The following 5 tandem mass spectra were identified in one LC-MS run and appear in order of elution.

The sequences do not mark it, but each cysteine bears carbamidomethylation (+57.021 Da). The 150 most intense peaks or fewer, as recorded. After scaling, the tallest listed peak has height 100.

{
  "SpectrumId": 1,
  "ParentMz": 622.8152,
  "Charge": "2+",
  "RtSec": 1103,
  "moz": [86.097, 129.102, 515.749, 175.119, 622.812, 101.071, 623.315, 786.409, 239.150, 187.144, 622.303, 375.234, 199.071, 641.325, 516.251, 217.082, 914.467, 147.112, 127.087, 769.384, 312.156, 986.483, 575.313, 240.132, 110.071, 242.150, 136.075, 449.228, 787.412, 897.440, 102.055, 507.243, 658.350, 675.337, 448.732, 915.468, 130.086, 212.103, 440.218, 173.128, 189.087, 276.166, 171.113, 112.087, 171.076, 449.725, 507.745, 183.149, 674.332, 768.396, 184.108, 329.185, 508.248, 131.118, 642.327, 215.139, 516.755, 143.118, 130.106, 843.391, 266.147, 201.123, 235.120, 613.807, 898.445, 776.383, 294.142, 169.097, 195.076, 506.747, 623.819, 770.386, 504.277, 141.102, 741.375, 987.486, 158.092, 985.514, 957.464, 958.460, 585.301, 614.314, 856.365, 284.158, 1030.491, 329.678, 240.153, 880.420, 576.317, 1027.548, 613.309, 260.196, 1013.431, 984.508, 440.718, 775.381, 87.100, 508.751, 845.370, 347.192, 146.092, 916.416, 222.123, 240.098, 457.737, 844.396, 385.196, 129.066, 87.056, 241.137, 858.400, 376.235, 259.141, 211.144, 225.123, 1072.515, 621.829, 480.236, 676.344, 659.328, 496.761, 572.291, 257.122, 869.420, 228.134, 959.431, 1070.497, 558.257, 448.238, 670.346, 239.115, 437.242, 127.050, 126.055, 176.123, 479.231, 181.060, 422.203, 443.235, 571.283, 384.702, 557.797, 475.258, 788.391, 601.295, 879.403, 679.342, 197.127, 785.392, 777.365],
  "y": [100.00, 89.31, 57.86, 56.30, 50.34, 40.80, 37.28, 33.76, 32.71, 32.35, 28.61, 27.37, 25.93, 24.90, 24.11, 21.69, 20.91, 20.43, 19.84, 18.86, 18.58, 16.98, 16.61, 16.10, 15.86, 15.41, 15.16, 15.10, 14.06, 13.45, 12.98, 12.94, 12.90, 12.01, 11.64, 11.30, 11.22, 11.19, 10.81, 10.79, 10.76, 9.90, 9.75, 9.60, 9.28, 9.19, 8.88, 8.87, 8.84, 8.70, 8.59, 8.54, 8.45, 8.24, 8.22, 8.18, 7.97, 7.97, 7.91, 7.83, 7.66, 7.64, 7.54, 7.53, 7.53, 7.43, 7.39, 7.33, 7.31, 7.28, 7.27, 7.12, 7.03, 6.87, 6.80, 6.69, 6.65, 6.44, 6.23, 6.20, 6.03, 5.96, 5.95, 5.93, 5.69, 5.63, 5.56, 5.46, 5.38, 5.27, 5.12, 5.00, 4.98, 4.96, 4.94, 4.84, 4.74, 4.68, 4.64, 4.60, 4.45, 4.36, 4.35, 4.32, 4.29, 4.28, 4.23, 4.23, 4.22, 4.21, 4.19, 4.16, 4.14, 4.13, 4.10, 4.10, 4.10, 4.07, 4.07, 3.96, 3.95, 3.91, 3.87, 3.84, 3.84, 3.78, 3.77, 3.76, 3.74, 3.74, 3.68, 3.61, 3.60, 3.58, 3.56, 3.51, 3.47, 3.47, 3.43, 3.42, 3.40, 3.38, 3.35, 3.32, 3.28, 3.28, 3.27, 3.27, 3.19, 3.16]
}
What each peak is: 86.097 is Imm-L/I, 87.100 is Imm-L/I isotope, 102.055 is Imm-E, 112.087 is Imm-R-17, 158.092 is y1-17, 175.119 is y1, 176.123 is y1 isotope, 187.144 is a2, 197.127 is b2-18, 215.139 is b2, 506.747 is y9-18^2, 515.749 is y9^2, 516.251 is y9^2 isotope, 516.755 is y9^2 2nd isotope, 558.257 is y4-17, 572.291 is y10^2, 613.807 is prec-18^2, 614.314 is prec-18^2 isotope, 622.812 is prec^2, 623.315 is prec^2 isotope, 623.819 is prec^2 2nd isotope, 670.346 is b7, 845.370 is y7-17, 916.416 is y8-17, 1030.491 is y9
First choice: TLPASAEERDR (fairly high, 90%)
Mass error: +0.1 ppm; Share of listed intensity explained: 28%; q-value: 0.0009

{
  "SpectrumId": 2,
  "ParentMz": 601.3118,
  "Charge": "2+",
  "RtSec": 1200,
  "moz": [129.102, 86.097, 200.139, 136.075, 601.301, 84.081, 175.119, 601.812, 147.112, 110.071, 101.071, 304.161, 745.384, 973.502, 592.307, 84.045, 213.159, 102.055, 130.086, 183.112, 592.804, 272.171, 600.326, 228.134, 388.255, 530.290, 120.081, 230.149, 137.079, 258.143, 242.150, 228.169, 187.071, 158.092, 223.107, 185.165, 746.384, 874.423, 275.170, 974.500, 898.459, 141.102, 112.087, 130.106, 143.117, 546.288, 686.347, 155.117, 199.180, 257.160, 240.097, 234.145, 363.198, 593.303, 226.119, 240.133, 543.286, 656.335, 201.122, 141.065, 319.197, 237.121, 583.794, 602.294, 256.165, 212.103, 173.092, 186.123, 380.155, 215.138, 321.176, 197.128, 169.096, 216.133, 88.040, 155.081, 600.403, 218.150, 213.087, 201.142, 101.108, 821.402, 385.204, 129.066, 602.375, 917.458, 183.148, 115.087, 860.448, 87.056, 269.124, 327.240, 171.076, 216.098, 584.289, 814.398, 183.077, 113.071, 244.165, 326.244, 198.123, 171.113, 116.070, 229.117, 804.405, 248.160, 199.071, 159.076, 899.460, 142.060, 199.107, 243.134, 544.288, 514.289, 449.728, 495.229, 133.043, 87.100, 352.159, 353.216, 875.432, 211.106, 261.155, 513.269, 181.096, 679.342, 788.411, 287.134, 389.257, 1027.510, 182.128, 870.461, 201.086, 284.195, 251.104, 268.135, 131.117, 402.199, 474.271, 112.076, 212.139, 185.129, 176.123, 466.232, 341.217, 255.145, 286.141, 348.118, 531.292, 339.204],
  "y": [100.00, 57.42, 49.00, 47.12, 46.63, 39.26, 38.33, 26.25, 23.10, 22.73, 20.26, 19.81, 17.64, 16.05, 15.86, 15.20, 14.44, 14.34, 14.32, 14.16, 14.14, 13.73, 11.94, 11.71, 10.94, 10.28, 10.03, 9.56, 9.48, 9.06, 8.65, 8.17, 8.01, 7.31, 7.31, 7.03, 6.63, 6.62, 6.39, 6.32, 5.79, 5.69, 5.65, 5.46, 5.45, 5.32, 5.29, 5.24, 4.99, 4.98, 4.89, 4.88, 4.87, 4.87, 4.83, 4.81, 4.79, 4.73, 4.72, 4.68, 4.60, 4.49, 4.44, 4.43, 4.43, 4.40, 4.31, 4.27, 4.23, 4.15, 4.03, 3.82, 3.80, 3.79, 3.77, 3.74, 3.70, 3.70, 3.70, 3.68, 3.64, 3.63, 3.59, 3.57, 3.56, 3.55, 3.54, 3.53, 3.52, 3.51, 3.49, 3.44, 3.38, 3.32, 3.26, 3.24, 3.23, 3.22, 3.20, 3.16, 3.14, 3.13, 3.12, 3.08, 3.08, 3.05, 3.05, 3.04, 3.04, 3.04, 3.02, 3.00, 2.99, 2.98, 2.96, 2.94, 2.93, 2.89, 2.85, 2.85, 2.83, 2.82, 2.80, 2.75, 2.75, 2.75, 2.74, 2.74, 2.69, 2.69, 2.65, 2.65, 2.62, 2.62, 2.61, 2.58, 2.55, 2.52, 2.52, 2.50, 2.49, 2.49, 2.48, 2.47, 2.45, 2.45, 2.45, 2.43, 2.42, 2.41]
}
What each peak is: 84.045 is Imm-E-18, 86.097 is Imm-L/I, 87.100 is Imm-L/I isotope, 101.071 is a1, 102.055 is Imm-E, 112.087 is Imm-R-17, 158.092 is y1-17, 175.119 is y1, 176.123 is y1 isotope, 255.145 is b4-18^2, 287.134 is y2-17, 304.161 is y2, 449.728 is b7^2, 546.288 is y4, 592.307 is prec-18^2, 592.804 is prec-18^2 isotope, 593.303 is prec-18^2 2nd isotope, 656.335 is b5, 788.411 is y6, 870.461 is a7, 898.459 is b7, 899.460 is b7 isotope, 917.458 is y7, 1027.510 is b8
First choice: QRELEIEER (fairly high, 90%)
Mass error: -0.7 ppm; Share of listed intensity explained: 22%; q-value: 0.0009

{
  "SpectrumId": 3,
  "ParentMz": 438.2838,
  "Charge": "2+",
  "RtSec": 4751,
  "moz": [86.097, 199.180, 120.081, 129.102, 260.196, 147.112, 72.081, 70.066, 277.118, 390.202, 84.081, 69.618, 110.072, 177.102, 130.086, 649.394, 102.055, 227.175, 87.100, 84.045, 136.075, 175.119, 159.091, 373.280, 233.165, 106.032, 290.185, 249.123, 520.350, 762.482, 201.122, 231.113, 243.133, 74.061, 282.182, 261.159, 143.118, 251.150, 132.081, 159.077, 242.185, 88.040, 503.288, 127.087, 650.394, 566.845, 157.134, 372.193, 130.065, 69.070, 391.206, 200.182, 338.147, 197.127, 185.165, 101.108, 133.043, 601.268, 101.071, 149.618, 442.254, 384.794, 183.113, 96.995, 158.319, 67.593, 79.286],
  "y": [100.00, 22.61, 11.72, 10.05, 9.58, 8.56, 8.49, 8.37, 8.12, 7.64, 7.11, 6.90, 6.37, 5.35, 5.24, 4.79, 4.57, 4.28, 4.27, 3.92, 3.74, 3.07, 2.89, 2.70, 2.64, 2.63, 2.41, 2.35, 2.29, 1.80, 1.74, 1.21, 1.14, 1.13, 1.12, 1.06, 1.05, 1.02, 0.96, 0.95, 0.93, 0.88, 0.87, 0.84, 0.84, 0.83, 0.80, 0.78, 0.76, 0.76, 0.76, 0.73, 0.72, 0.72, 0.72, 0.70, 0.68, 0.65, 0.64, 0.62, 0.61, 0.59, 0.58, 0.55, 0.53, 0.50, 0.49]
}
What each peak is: 84.045 is Imm-E-18, 84.081 is Imm-K-17, 86.097 is Imm-L/I, 87.100 is Imm-L/I isotope, 101.108 is Imm-K, 102.055 is Imm-E, 120.081 is Imm-F, 129.102 is y1-18, 130.086 is y1-17, 147.112 is y1, 199.180 is a2, 200.182 is a2 isotope, 227.175 is b2, 233.165 is FL-28 internal, 242.185 is y2-18, 243.133 is IE internal, 249.123 is EF-28 internal, 260.196 is y2, 261.159 is FL internal, 277.118 is EF internal, 372.193 is IEF-18 internal, 373.280 is y3, 390.202 is IEF internal, 391.206 is IEF internal isotope, 503.288 is b4, 520.350 is y4, 649.394 is y5, 650.394 is y5 isotope, 762.482 is y6
First choice: LIEFLLK (high, 99%)
Mass error: +0.3 ppm; Share of listed intensity explained: 76%; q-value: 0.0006

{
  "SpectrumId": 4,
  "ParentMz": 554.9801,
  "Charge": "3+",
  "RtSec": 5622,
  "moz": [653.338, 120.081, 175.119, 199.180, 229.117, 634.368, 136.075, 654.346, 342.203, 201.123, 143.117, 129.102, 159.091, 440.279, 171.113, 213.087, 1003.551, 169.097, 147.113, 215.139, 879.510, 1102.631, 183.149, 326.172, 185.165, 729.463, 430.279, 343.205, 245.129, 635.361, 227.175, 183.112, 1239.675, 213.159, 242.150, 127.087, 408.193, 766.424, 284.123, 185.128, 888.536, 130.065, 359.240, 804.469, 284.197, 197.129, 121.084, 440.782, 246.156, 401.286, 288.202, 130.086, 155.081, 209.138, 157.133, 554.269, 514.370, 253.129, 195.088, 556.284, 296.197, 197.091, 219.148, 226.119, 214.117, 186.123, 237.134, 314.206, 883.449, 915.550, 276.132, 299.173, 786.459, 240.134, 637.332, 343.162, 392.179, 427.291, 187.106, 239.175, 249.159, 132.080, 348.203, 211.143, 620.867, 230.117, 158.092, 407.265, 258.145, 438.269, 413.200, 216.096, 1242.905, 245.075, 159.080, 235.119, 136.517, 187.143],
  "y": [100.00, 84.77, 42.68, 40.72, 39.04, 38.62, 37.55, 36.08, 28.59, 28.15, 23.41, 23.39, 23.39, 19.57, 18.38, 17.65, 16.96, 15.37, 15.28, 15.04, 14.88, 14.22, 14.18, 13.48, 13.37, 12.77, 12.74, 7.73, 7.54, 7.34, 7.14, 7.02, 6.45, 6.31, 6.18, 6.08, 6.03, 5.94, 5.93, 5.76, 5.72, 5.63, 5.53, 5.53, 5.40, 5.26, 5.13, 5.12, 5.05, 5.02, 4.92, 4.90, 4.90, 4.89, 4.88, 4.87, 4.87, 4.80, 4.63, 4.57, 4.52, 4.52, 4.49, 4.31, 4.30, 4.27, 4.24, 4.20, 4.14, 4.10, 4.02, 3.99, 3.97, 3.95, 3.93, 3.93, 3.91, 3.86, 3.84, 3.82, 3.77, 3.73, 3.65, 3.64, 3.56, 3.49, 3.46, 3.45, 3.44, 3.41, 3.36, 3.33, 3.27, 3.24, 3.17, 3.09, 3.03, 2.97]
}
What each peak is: 158.092 is y1-17, 159.091 is Imm-W, 175.119 is y1, 186.123 is a2, 197.091 is b2-17, 214.117 is b2, 288.202 is y2, 401.286 is y3, 514.370 is y4, 888.536 is y7, 1003.551 is y8, 1102.631 is y9, 1239.675 is y10
First choice: VNPLHVDSTWLLLR (fairly high, 90%)
Mass error: -4.1 ppm; Share of listed intensity explained: 13%; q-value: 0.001
Apparently also in the isolation window: VALVTASTDGIGFAIAR [z=3] - 171.113 is b2, 246.156 is y2, 284.197 is b3, 359.240 is y3, 430.279 is y4, 634.368 is y6, 804.469 is y8

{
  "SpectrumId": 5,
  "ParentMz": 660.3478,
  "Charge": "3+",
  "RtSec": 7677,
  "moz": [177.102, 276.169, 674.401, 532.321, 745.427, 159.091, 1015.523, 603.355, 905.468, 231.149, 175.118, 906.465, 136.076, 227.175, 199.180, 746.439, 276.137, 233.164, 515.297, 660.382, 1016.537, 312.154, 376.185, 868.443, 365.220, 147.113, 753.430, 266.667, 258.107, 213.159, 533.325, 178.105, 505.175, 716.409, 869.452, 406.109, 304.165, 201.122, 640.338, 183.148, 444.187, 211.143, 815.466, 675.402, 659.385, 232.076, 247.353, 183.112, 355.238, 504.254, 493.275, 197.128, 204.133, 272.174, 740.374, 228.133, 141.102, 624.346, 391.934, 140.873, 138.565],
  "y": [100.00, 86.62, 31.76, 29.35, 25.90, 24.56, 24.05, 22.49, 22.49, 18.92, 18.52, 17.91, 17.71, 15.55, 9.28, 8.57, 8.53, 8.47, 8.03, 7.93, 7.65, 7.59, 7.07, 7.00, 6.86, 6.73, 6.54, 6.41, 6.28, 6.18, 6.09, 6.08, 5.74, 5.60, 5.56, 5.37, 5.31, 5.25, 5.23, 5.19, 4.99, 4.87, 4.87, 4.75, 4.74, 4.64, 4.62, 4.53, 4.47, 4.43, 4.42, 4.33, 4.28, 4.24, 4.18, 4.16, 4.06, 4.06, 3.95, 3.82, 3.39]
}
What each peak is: 159.091 is Imm-W, 175.118 is y1, 258.107 is b3, 266.667 is y4^2, 304.165 is VGF internal, 444.187 is b4, 515.297 is y4-17, 532.321 is y4, 533.325 is y4 isotope, 603.355 is y5, 674.401 is y6, 675.402 is y6 isotope, 745.427 is y7, 905.468 is y8, 906.465 is y8 isotope
First choice: AGEWVGFTLLCAAAPLFR (fairly high, 90%)
Mass error: +4.1 ppm; Share of listed intensity explained: 33%; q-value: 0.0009

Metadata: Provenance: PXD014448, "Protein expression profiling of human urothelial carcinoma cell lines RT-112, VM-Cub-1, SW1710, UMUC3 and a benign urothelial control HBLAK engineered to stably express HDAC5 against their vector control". The sample analysed here came from Homo sapiens. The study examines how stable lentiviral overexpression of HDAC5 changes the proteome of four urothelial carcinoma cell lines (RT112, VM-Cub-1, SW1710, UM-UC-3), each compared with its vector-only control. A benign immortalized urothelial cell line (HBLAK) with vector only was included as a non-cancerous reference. The sample: strain: VM-CUB-1; material: cultured cells; genotype: empty vector control; health: urothelial carcinoma; medium: DMEM GlutaMAX with 10% fetal calf serum. The digesting enzyme was trypsin. These are HCD spectra acquired on Q Exactive.